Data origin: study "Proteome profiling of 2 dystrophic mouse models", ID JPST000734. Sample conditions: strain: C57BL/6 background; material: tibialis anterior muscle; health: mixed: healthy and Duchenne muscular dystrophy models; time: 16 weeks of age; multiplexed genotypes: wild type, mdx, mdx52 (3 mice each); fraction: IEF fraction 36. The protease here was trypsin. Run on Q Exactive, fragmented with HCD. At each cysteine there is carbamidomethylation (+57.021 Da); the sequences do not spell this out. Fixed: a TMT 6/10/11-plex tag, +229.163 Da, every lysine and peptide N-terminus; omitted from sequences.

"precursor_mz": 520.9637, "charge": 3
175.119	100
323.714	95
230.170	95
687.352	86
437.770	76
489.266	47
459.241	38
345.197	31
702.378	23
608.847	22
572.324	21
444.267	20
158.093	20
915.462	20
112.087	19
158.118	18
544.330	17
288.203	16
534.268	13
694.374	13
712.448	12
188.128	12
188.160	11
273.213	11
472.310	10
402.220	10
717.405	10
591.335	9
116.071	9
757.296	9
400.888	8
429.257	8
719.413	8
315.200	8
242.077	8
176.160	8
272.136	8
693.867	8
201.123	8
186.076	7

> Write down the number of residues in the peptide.
Number of residues: 10.

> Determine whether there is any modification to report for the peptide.
No, none.

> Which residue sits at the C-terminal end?
R, that is, arginine.

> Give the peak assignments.
y1+ +R 175.12, y3++ +KN 323.71, y5++ +LD 437.77, y9++ 608.85, b1+ +D 345.20, b2+ +G 402.22, b3+ +G 459.24, b4+ +L 572.32, b5+ +D 687.35, b7+ +LD 915.46, y1-NH3+ 158.09, y2-NH3+ 272.14, y3-NH3++ 315.20, y5-NH3++ 429.26, a4+ 544.33, int KN 472.31, immonium R-NH3 112.09, whole tag 230.17

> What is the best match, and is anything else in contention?
DGGLDLDKNR, 99%

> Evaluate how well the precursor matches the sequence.
Computed m/z 520.9630, giving +1.3 ppm error.

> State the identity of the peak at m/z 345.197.
The peak at m/z 345.197 is b1+: the first residue (D), charge 1+.